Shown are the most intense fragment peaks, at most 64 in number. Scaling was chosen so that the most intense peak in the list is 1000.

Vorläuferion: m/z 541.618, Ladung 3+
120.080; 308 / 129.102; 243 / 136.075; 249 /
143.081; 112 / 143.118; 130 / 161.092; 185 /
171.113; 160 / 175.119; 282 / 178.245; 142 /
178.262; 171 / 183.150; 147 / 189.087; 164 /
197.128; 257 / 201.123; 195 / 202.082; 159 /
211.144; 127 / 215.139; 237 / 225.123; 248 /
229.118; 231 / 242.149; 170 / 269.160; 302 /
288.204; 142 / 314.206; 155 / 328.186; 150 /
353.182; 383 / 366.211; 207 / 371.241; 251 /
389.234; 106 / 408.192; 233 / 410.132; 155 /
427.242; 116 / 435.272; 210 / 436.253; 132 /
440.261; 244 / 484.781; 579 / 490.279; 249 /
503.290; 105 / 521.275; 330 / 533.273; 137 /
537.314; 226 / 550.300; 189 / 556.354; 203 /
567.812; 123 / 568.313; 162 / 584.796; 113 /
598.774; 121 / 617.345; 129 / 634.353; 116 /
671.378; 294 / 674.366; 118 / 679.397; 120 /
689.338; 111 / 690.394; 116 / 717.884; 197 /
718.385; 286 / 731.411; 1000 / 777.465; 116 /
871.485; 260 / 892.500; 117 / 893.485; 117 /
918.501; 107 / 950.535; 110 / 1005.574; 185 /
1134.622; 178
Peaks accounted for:
- 120.080: immonium F
- 718.385: y12^2+ 13C
- 175.119: y1
- 435.272: y3
- 717.884: y12^2+
- 550.300: y4
- 1005.574: y8
- 161.092: a2
- 1134.622: y9
- 189.087: b2
- 568.313: y9^2+ 13C
- 328.186: int IDV
- 288.204: y2
- 533.273: y4-NH3
- 617.345: y10^2+
- 567.812: y9^2+
- 674.366: y11^2+
- 892.500: y7
- 777.465: y6
- 389.234: y6^2+
- 503.290: y8^2+
Proposed sequence: STSNVEIDVKDFIR (99%)
Molecular formula: C70H115N19O25
Monoisotopic mass: 1621.8312 Da
Share of listed intensity explained: 28%
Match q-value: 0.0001

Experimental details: The sample: organism: Saccharomyces cerevisiae. Cleaved with trypsin. MS2 fragmentation method: HCD.